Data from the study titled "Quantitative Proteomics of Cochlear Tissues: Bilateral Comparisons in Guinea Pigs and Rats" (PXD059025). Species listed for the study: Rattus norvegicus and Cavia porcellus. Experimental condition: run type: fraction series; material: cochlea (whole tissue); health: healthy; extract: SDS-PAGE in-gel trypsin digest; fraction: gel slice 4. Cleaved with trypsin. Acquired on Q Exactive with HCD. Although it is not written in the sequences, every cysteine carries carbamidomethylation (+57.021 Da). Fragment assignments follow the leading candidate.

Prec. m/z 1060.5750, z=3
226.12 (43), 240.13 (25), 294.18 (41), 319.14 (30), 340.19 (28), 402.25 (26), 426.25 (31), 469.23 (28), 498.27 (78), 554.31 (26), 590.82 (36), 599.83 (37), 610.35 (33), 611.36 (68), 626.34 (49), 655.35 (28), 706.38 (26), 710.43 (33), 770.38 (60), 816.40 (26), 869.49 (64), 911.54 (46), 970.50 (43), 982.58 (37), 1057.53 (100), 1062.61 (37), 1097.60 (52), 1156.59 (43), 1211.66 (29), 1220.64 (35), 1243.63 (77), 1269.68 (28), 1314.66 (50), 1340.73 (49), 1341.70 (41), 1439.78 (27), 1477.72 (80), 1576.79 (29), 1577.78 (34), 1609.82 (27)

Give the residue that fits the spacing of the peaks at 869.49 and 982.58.
Taking the difference yields 113.09, in agreement with leucine or isoleucine (L/I), residue mass 113.08.

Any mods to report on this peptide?
No, none.

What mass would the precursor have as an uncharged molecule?
Mass (neutral) 3178.703 Da, computed as (m/z − 1.00728) × 3.

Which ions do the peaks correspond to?
294.18 -> y2 +FK, 498.27 -> y4 +GF, 611.36 -> y5 +I, 710.43 -> y6 +V, 1211.66 -> y11, 1439.78 -> y13 +VE, 554.31 -> b6, 655.35 -> b7 +T, 869.49 -> b9 +TL, 982.58 -> b10 +L, 1097.60 -> b11 +D, 599.83 -> b12++ +T, 1269.68 -> b13 +A, 1340.73 -> b14 +A, 706.38 -> b15++ +A, 1341.70 -> b27++, 426.25 -> b9-H2O++, 590.82 -> b12-H2O++, 626.34 -> b13-H2O++, 1609.82 -> b17-H2O, 226.12 -> GPA internal, 240.13 -> PAA internal

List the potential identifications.
RTGPAATTLLDTAAAESLVESSEVVVIGFFK - very strong, 99%